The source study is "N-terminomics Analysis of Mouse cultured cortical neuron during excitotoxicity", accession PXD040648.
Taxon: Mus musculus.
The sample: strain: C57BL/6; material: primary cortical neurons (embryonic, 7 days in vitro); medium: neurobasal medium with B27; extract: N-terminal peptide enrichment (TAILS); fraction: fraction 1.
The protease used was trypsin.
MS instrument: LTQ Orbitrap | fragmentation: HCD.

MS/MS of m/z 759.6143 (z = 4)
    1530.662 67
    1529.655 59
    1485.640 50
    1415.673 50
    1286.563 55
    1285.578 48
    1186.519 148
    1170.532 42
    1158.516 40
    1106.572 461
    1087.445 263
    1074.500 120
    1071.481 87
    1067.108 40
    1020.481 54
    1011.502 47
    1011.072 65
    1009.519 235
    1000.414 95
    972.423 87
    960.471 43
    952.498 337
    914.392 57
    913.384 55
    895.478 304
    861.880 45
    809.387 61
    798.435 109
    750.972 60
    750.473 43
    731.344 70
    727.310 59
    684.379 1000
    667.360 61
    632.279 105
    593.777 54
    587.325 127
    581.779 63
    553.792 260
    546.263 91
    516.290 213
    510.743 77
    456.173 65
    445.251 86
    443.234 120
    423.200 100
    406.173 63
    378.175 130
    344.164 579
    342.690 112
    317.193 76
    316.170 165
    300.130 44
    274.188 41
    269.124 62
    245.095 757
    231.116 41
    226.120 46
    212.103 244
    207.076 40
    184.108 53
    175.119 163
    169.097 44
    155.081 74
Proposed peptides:
1. [+28.0313]-AM[+15.9949]VVSSWRDPQDDVAGGNPGGPNPAAQAAR	0.35
Precursor neutral mass: 3034.428 Da
Matched peaks:
- 684.379: y7
- 1106.572: y12
- 952.498: y10
- 895.478: y9
- 553.792: y12(2+)
- 212.103: internal NP
- 1009.519: y11
- 516.290: y5
- 175.119: y1
- 587.325: y6
- 342.690: y7(2+)
- 798.435: y8
- 423.200: internal PGGPN
- 445.251: b4
- 317.193: y3
- 155.081: internal PG
- 456.173: internal DPQD
- 269.124: internal GNP
- 667.360: y7-NH3
- 184.108: internal NP-CO
- 226.120: internal PQ
- 169.097: internal PA
- 300.130: internal AGGN